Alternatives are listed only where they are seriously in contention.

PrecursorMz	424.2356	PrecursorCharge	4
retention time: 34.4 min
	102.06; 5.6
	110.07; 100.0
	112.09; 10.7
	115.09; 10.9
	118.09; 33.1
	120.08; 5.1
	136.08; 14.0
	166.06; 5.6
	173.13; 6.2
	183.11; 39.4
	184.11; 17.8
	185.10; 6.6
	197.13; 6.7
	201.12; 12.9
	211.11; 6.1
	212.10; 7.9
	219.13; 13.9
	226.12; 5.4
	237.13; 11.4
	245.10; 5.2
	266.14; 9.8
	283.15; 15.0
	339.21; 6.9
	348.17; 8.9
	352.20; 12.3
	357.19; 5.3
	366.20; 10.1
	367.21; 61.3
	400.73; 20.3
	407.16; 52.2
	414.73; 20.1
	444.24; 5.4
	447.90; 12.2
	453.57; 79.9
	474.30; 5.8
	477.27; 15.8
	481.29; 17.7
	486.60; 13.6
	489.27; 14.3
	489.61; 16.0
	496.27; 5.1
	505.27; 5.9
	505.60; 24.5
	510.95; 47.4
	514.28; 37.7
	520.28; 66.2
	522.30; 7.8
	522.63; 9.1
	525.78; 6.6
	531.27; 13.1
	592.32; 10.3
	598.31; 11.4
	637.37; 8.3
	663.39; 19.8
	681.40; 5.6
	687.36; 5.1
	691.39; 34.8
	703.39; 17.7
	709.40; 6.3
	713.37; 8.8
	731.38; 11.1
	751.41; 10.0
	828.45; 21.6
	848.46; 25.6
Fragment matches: y1 118.09, y2 219.13, y4 474.30, y5 637.37, y6 751.41, y7 848.46, y12 3+ 489.27, y13 3+ 522.30, b6 709.40, y10-NH3 2+ 598.31, b2-H2O 211.11, b3-H2O 367.21, b3-H2O 2+ 184.11, b5-H2O 592.32, b6-H2O 691.39, b7-H2O 828.45, b7-H2O 2+ 414.73, b9-H2O 2+ 520.28, a1 102.06, a2 201.12, a6 681.40, int. PN 212.10, int. PQ 226.12, int. VH 237.13, int. VRPQ 481.29, int. PNYR 531.27, int. PNYRVT 731.38, immonium H 110.07, immonium R-NH3 112.09, immonium Y 136.08, y12 3+ isotope 489.61, y13 3+ isotope 522.63
Candidate sequences: {"EVRPQVHPNYRVTV": "99%"}
Elemental formula: C75H120N24O21; Precursor error: +4.3 ppm; Share of listed intensity explained: 54%; Bonds covered: 9 of 13; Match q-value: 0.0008; Neutral mass: 1692.913 Da; Order taken from the database: R3-V6, R11-V12

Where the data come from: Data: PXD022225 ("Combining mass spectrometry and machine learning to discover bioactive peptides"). This one is from Mus musculus. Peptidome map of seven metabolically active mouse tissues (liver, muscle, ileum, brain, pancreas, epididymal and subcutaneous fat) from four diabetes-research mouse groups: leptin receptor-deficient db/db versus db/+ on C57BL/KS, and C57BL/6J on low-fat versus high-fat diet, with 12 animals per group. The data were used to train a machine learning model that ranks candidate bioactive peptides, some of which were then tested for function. Experimental condition: material: brain; strain: C57BL/KS; genotype: Lepr db/+; health: lean control; time: age 15 weeks. Take into account that no protease digestion was applied to these peptides. The fragments were produced by HCD.